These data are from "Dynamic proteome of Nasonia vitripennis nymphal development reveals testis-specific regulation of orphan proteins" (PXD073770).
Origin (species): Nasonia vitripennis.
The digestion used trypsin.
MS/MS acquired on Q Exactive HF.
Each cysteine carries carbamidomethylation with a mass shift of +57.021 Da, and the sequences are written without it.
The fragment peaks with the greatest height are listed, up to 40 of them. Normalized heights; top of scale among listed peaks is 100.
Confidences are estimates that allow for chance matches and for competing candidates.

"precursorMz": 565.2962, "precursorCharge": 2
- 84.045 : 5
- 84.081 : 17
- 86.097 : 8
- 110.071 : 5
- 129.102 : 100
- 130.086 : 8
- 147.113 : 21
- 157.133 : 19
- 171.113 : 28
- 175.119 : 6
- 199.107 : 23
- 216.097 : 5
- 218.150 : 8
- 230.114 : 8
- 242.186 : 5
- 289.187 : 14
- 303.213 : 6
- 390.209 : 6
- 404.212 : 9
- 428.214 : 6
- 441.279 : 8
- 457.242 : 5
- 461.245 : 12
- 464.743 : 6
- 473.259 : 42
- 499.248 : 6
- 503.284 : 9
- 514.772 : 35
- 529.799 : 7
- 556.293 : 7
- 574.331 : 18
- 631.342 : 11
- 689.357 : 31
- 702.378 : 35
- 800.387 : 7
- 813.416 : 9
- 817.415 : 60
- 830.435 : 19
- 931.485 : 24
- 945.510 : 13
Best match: TPTQAQVDAAK
Assignment confidence: 99%
Modified residues: none
Theoretical neutral mass: 1128.5775 Da
Precursor error: +0.3 ppm
Share of listed intensity explained: 60%
Bonds covered: 10 of 10
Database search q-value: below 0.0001
Precursor neutral mass: 1128.578 Da
Order taken from the database: none
Ions assigned: 84.045 = imm Q-NH3, 84.081 = imm K-NH3, 129.102 = y1-H2O, 130.086 = y1-NH3, 147.113 = y1, 171.113 = a2, 199.107 = b2, 218.150 = y2, 230.114 = int TQ, 289.187 = y3, 404.212 = y4, 428.214 = b4, 457.242 = y9-H2O²⁺, 499.248 = b5, 503.284 = y5, 514.772 = y10²⁺, 556.293 = prec-H2O²⁺, 631.342 = y6, 702.378 = y7, 813.416 = y8-NH3, 830.435 = y8, 931.485 = y9
Apparently also in the isolation window: ALKQDLAQSR, 2+, precursor 565.32. Ions: 175.119 = y1, 390.209 = y3, 441.279 = b4, 461.245 = y4, 574.331 = y5, 689.357 = y6, 817.415 = y7, 945.510 = y8